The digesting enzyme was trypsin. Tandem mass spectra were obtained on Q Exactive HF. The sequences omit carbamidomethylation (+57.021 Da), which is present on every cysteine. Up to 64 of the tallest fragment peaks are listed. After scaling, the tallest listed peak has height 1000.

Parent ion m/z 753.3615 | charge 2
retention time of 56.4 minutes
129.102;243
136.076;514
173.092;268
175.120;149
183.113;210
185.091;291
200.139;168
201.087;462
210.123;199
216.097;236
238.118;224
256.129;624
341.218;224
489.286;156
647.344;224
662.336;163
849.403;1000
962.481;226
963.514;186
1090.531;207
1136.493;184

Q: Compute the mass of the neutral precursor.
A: 1504.708 Da, obtained as 2 × (m/z − 1.00728).

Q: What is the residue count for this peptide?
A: 15 residues in total.

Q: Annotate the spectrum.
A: 175.120 = y1 +R, 489.286 = y5, 647.344 = y7 +AS, 849.403 = y9 +SD, 962.481 = y10 +I, 1090.531 = y11 +Q, 201.087 = b2 +AE, 173.092 = a2, 216.097 = int(SQ)

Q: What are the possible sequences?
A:
- AESQQISDASGSIGR (prob. 99%)

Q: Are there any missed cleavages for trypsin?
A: None.